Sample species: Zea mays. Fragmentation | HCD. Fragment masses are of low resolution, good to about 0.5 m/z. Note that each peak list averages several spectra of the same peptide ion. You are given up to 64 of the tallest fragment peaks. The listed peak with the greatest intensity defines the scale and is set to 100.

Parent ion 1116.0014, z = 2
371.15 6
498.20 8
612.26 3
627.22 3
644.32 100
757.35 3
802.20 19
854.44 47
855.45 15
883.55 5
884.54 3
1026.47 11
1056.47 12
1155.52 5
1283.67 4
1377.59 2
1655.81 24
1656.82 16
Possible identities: {"SLSC[Carbamidomethyl]QPC[Carbamidomethyl]DQEGDPLPGTELK": "90%"}
Modifications: carbamidomethylation on C4 and carbamidomethylation on C7 | Theoretical neutral mass: 2229.9882 Da | Explained intensity: 84% | Stretches of unproven order: S1-Q5, P6-D8, G11-D12, P15-K20
Fragment matches:
371.15 6 y3-H2O+
498.20 8 none
612.26 3 none
627.22 3 y6-NH3+
644.32 100 y6+
757.35 3 y7+
802.20 19 none
854.44 47 y8+
855.45 15 y8+ isotope
883.55 5 y16-H2O++
884.54 3 none
1026.47 11 y10+
1056.47 12 none
1155.52 5 y11+
1283.67 4 y12+
1377.59 2 b12+
1655.81 24 y15+
1656.82 16 y15+ isotope